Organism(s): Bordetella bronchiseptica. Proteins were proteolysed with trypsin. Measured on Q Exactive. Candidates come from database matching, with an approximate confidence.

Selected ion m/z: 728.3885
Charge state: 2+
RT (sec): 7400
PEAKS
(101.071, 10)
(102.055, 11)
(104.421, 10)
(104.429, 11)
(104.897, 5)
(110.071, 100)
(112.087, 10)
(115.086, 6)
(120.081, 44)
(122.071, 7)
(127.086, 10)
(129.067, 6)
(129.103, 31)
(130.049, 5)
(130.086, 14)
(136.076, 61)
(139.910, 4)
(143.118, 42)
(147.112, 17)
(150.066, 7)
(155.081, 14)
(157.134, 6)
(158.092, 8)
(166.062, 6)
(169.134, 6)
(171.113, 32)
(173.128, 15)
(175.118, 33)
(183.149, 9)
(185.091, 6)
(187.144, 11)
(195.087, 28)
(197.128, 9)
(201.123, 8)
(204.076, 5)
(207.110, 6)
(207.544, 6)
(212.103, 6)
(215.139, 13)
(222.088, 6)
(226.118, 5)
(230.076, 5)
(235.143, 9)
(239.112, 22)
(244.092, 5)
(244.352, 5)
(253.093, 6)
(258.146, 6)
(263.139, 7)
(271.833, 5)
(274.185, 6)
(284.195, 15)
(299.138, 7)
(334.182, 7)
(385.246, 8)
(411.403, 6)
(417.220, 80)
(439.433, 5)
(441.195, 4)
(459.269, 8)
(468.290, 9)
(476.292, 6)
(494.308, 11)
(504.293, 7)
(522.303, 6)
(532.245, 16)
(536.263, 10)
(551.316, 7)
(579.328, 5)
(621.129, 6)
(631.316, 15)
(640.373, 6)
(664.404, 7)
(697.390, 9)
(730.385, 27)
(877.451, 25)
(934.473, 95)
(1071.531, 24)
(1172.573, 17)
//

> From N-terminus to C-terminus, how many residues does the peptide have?
It has 14 residues.

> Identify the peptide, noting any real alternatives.
GLLTHGFVVDGQGR (0.99)

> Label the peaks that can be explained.
110.071 is immonium H, 934.473 is y9, 417.220 is y4, 120.081 is immonium F, 143.118 is a2, 175.118 is y1, 171.113 is b2, 195.087 is internal-HG, 730.385 is y7, 877.451 is y8, 1071.531 is y10, 239.112 is internal-TH, 1172.573 is y11, 532.245 is y5, 284.195 is b3, 631.316 is y6, 215.139 is internal-LT, 494.308 is a5, 187.144 is internal-LT-CO, 101.071 is immonium Q, 112.087 is immonium R-NH3, 536.263 is y10^2+, 197.128 is internal-LT-H2O, 158.092 is y1-NH3, 385.246 is b4, 504.293 is b5-H2O, 522.303 is b5, 579.328 is b6

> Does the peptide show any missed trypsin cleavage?
There are none.

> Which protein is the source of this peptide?
Isoleucine--tRNA ligase (ileS, Q7WKD5), residues 609 to 622.

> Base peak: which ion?
m/z 110.071 = immonium H; the immonium ion of histidine.